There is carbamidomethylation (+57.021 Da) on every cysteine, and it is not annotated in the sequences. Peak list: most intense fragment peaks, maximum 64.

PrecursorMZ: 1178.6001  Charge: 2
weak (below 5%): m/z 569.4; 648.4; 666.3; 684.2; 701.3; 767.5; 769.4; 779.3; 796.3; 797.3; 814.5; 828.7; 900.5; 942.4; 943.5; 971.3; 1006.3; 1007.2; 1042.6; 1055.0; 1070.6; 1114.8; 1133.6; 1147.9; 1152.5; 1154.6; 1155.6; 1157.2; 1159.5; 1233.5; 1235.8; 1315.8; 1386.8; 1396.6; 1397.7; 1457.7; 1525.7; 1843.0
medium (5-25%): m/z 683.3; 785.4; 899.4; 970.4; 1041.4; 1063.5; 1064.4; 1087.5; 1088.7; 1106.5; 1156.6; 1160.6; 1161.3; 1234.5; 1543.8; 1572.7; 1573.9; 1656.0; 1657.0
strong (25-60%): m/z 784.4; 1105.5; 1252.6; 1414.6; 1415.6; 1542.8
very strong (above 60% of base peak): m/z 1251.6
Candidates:
  TENGLGEIKYPLAADTNHAVSR [almost certain, 99%]
Precursor error: +1.6 ppm
Intensity explained: 84%
Bond coverage: 10 of 21
Species: Thermaerobacillus caldiproteolyticus
Fragment annotation:
ion	m/z
y7	784.4
y8	899.4
y9	970.4
y10	1041.4
y11	1154.6
y12	1251.6
y13	1414.6
y14	1542.8
y15	1656.0
y20++	1063.5
b7	701.3
b8	814.5
b9	942.4
b10	1105.5
b13	1386.8
b14	1457.7
b15	1572.7
y6-NH3	666.3
y12-H2O	1233.5
y12-NH3	1234.5
y13-H2O	1396.6
y13-NH3	1397.7
y14-NH3	1525.7
b8-H2O	796.3
b8-NH3	797.3
b10-H2O	1087.5
y7 isotope	785.4
y8 isotope	900.5
y9 isotope	971.3
y10 isotope	1042.6
b10-H2O isotope	1088.7
b10 isotope	1106.5
y11 isotope	1155.6
y12 isotope	1252.6
y13 isotope	1415.6
y14 isotope	1543.8
b15 isotope	1573.9
y15 isotope	1657.0

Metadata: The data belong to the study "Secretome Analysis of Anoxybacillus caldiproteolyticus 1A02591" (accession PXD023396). The biological material was derived from Thermaerobacillus caldiproteolyticus. Conditions of this sample: strain: 1A02591; material: culture supernatant (secretome); medium: casein medium (0.3% casein, 0.2% yeast extract, artificial seawater, pH 7.5); time: 12 h growth at 55°C; extract: TCA/acetone precipitated proteins, trypsin digest; genome: JAEILW000000000. enzyme=trypsin. Which instrument and fragmentation? LTQ Orbitrap Elite and CID. MS2 resolution: low (0.5 m/z tolerance).